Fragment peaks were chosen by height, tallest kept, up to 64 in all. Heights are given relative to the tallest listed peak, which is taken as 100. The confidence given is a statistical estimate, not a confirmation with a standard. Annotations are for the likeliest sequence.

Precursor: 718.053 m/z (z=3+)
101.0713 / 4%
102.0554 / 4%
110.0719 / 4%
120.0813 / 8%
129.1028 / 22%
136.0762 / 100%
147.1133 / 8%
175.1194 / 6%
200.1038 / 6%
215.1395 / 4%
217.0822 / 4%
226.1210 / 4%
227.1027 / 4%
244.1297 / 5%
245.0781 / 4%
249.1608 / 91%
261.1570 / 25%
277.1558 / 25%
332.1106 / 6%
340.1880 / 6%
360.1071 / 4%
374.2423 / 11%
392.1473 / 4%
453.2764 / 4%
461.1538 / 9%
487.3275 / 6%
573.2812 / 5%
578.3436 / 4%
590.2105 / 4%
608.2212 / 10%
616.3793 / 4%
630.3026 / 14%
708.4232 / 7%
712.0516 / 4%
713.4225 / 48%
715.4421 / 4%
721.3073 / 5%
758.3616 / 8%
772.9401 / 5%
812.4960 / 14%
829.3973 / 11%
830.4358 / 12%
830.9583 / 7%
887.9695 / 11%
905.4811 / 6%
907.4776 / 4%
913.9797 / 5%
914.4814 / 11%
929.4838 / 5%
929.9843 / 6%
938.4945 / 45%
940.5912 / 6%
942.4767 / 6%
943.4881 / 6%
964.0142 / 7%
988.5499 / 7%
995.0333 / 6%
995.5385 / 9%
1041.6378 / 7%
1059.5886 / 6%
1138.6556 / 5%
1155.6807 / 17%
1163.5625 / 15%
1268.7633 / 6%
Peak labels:
imm(E) 102.0554
imm(F) 120.0813
y1-H2O+ 129.1028
imm(Y) 136.0762
y1+ 147.1133
int LT 215.1395
int TD 217.0822
int PE 227.1027
y2-NH3+ 244.1297
int DE 245.0781
a2+ 249.1608
y2+ 261.1570
b2+ 277.1558
int TDD 332.1106
int PEI 340.1880
int DDE 360.1071
y3+ 374.2423
int DEF 392.1473
int PEII 453.2764
int TDDE 461.1538
y4+ 487.3275
y10++ 578.3436
y12++ 708.4232
parent-H2O+++ 712.0516
y6+ 713.4225
y13++ 772.9401
y7+ 812.4960
y15++ 887.9695
y16-H2O++ 929.4838
y16-NH3++ 929.9843
y16++ 938.4945
y8+ 940.5912
y17++ 995.0333
y17++ 13C 995.5385
y9+ 1041.6378
y10-NH3+ 1138.6556
y10+ 1155.6807
y11+ 1268.7633
Assignment: YLTDDEFINTKVPEIINK (firm, 99%)
Modifications: none; Elemental formula: C98H154N22O32; Intensity explained: 76%; Bonds covered: 15 of 17; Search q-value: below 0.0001; From protein: A-type ATP synthase subunit A (atpA, Q6LYE7); Order not fixed by the main ion series: P13-E14
Likely interfering peptide: IPALGYKGGLHTFAPSSEVIAQGPWDR (4+, m/z 717.63): y1+ 175.1194, y4+ 573.2812, y5+ 630.3026, y6+ 758.3616, y7+ 829.3973

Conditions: Species in the dataset: Nitratidesulfovibrio vulgaris str. Hildenborough and Methanococcus maripaludis S2. Digestion was done with trypsin. These are HCD spectra acquired on Orbitrap Exploris 480.